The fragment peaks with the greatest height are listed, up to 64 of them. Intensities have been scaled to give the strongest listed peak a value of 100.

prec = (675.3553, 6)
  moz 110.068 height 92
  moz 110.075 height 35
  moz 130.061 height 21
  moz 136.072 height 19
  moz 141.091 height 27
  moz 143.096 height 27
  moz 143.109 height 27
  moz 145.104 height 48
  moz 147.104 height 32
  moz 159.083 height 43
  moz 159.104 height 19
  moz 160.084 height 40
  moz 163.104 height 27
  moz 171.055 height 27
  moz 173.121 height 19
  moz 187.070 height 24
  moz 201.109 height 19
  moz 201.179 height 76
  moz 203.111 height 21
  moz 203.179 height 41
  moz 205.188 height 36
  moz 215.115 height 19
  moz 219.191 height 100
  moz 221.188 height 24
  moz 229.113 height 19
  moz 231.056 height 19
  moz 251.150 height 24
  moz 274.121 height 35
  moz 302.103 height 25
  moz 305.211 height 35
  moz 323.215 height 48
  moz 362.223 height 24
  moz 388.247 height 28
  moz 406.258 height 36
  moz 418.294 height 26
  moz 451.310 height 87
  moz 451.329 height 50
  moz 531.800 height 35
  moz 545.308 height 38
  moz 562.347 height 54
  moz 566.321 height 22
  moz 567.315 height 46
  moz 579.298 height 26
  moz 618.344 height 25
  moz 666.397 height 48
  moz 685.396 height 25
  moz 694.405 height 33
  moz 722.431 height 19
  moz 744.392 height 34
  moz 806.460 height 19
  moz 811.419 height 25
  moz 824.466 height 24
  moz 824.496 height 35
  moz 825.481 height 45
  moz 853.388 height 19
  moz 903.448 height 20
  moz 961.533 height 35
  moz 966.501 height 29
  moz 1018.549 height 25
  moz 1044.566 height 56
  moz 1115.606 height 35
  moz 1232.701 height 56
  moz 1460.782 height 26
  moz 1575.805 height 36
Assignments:
y1: 451.310
y3: 694.405
b1: 406.258
b5: 824.496
b6: 961.533
b7²⁺: 531.800
b8²⁺: 567.315
b9: 1232.701
b10²⁺: 666.397
b11: 1460.782
b12: 1575.805
y2-NH3: 562.347
b5-H2O: 806.460
b7-H2O: 1044.566
b8-H2O: 1115.606
cleaved tag: 305.211
Proposed peptides:
- [iTRAQ8plex]-TIFTGHTAVVEDVSWHLLHESLFGSVADDQK[iTRAQ8plex] (confidence 90%)
Chemical formula: C169[13C]14H280N46[15N]2O55
Precursor mass error: -2.9 ppm
Species: Mus musculus
Measured neutral mass: 4046.088 Da

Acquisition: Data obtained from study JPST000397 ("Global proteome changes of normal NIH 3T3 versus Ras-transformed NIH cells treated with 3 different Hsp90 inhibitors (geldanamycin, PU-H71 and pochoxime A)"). Species of origin: Mus musculus. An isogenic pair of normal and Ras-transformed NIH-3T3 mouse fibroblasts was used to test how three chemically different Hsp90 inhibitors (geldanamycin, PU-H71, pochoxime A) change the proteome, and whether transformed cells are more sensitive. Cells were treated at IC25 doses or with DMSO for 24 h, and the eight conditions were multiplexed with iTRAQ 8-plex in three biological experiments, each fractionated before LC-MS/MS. Digestion enzyme: trypsin. What were the spectra measured on? TripleTOF 5600.